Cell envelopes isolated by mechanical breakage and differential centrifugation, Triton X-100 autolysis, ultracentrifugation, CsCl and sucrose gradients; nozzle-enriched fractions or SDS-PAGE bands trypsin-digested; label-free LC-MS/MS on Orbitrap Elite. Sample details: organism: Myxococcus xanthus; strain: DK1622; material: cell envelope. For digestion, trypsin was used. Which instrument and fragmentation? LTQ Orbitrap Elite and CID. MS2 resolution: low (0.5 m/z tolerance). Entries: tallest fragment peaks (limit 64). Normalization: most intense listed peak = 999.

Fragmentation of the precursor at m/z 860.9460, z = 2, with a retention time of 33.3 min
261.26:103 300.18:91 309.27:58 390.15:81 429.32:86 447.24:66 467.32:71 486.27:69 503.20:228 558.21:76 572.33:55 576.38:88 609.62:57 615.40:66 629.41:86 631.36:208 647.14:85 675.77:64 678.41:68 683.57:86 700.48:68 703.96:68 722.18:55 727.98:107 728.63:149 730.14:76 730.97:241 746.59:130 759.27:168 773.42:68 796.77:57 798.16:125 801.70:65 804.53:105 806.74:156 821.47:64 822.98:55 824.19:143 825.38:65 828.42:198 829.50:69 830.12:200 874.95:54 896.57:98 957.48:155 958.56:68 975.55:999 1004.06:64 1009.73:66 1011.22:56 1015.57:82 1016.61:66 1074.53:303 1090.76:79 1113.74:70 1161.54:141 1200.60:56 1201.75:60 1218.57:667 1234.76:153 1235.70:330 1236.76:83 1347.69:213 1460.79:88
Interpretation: IFLEGSVESQQDLQK (0.99)
Modifications: none; Chemical formula: C75H121N19O27; Calculated monoisotopic mass: 1719.8679 Da; Mass error: +5.5 ppm; Share of listed intensity explained: 51%; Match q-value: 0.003; Protein: Protein transporter, outer bacterial membrane secretin (Secretin) family (MXAN_3106, Q1D7R4); Position in protein: 190-204; Order not fixed by the main ion series: E8-S9, Q11-K15
Fragment ions:
631.36: y5
759.27: y6
975.55: y8
1074.53: y9
1161.54: y10
1218.57: y11
1347.69: y12
1460.79: y13
730.97: y13(2+)
804.53: y14(2+)
261.26: b2
647.14: b6
746.59: b7
1090.76: b10
828.42: y7-H2O
957.48: y8-H2O
629.41: b6-H2O
503.20: y4 or b4